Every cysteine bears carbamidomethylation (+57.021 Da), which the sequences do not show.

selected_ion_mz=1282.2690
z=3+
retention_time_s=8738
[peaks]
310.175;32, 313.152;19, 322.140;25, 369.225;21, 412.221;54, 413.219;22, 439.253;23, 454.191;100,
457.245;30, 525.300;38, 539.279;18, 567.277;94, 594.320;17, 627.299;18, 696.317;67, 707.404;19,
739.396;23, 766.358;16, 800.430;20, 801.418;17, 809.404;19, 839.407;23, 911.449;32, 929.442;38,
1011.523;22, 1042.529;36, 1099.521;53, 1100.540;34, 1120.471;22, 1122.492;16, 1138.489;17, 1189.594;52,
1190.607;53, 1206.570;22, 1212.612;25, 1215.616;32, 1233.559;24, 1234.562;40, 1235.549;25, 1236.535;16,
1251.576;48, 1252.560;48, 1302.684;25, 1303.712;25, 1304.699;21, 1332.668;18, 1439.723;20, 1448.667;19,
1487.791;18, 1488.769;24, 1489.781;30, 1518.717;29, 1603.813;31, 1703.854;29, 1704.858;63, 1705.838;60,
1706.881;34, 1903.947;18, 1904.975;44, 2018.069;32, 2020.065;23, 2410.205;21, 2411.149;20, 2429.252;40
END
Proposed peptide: [Gln->pyro-Glu]-QVQDLELPSVEVDPCGDAQAAAEGAVLGLYEFDDLK, good
Mods: cyclisation to pyroglutamate on the N-terminus
Bond coverage: 8 of 35
Measured neutral mass: 3843.785 Da
Ion assignments:
b4	454.191
b5	567.277
b6	696.317
y9	1099.521
y29++	1518.717
b3-NH3	322.140
y10	1212.612
y13	1439.723
b7	809.404
a5	539.279
internal-PSVEVD	627.299
y6	766.358

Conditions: The sample under study is from Cricetulus griseus. enzyme=trypsin. Note that the data were acquired on Orbitrap Eclipse with HCD fragmentation.